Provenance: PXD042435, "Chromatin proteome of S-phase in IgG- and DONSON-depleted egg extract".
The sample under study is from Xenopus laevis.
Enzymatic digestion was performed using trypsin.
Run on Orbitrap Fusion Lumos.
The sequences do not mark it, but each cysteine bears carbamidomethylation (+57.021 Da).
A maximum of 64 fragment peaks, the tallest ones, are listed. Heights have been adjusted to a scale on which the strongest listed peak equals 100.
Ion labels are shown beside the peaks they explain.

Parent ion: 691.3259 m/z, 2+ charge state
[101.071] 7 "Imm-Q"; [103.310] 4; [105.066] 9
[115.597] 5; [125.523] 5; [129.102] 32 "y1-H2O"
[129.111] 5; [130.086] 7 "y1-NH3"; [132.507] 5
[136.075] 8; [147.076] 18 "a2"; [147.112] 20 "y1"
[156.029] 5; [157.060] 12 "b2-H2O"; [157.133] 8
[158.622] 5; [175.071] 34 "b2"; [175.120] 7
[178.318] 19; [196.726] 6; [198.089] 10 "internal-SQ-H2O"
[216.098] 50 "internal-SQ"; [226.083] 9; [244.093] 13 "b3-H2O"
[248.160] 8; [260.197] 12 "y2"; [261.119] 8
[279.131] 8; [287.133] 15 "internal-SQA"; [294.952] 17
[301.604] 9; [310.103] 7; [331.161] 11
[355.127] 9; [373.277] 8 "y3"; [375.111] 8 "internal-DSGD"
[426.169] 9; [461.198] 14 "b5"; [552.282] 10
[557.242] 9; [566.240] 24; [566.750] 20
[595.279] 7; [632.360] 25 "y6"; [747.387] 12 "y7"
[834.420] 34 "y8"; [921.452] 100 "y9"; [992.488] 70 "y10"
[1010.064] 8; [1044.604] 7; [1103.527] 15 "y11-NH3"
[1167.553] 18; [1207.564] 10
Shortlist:
  SSSQASSDSGDIIK (confident, 99%)
Molecular formula: C54H92N16O26; Monoisotopic mass: 1380.6369 Da; Precursor error: +0.3 ppm; Share of listed intensity explained: 63%; Cleavages seen: 9 of 13; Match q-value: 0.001; Taxon: Xenopus laevis; Measured neutral mass: 1380.637 Da; Order not fixed by the main ion series: S3-Q4, S9-D11